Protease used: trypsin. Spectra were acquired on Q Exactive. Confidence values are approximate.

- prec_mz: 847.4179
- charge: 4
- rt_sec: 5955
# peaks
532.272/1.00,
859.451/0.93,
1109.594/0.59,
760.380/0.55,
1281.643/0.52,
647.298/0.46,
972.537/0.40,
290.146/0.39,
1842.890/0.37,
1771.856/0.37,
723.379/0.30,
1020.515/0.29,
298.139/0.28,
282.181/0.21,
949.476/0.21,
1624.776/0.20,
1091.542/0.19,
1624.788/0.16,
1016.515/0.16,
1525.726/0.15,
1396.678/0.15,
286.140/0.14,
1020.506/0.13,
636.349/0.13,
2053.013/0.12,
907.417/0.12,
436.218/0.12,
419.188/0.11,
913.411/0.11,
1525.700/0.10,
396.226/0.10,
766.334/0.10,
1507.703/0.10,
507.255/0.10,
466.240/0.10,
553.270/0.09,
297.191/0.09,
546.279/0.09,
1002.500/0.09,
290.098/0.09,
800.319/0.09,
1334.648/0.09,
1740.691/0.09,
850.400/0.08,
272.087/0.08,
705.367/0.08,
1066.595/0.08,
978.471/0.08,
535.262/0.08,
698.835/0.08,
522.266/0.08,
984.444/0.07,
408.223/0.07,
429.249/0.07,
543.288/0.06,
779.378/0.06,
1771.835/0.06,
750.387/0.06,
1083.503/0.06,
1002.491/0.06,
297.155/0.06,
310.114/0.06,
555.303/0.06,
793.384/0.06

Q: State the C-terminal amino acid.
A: R, that is, arginine.

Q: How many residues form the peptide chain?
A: Number of residues: 33.

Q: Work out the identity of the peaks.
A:
- y2, 290.15
- y3, 419.19
- y4, 532.27
- y5, 647.30
- y6, 760.38
- y7, 859.45
- y8, 972.54
- y9, 1109.59
- y9++, 555.30
- y11, 1281.64
- y12, 1396.68
- y12++, 698.84
- y13, 1525.70
- y14, 1624.78
- y15, 1771.86
- y16, 1842.89
- y17++, 978.47
- y18, 2053.01
- b7, 636.35
- b8, 723.38
- b10, 949.48
- b11, 1020.52
- b12, 1091.54
- b12++, 546.28
- b15, 1334.65
- y13-H2O, 1507.70
- b8-H2O, 705.37
- b10-H2O++, 466.24
- b11-H2O, 1002.50
- int. PLA, 282.18
- int. PEA, 298.14
- int. GDH, 310.11
- int. PLAF, 429.25

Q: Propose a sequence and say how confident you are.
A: GLSIGHASPEAAEGGPLAFVEDGDHIVIDIEDR
How sure: secure, 99%
Other candidates: none